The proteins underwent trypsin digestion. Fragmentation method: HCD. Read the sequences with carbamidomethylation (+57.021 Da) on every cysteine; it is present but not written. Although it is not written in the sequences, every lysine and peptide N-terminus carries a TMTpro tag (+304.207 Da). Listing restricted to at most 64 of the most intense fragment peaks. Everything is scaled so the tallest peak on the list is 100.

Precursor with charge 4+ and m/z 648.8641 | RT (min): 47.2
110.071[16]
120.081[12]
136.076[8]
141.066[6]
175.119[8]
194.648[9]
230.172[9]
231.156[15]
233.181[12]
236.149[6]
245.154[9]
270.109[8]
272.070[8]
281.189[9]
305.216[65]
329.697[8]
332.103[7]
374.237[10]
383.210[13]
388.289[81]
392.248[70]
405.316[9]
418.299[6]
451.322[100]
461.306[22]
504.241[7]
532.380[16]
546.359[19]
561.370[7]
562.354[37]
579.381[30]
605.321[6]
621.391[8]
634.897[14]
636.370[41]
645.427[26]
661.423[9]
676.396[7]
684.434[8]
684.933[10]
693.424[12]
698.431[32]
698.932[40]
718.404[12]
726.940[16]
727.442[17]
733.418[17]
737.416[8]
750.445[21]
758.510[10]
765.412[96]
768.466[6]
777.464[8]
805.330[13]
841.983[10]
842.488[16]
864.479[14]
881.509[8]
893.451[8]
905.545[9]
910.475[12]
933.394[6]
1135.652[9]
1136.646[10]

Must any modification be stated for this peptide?
No, none.

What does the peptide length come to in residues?
It contains 15 residues.

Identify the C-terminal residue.
K (lysine).

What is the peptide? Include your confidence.
SPFEVKVGTECGNQK, probability 99%

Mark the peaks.
* 451.322 = y1
* 765.412 = b4
* 392.248 = b1
* 305.216 = cleaved tag
* 636.370 = b3
* 698.932 = b7 2+ isotope
* 562.354 = y2-NH3
* 698.431 = b7 2+
* 579.381 = y2
* 461.306 = a2
* 750.445 = y4
* 727.442 = b8 2+ isotope
* 733.418 = y4-NH3
* 842.488 = b10 2+ isotope
* 726.940 = b8 2+
* 532.380 = internal VK
* 864.479 = b5
* 910.475 = y5
* 120.081 = immonium F
* 693.424 = y3
* 841.983 = b10 2+
* 661.423 = internal EVK
* 905.545 = internal PFEVK
* 893.451 = y5-NH3
* 737.416 = a4
* 777.464 = b9 2+
* 332.103 = internal CGN
* 676.396 = y3-NH3
* 561.370 = y2-H2O
* 768.466 = b9-H2O 2+

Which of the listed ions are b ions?
b1, b3, b4, b5, b7, b8, b9 and b10.

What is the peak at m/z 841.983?
m/z 841.983 = b10 2+; the first 10 residues (SPFEVKVGTE), charge 2+.

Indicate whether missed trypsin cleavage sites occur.
1, located after K6.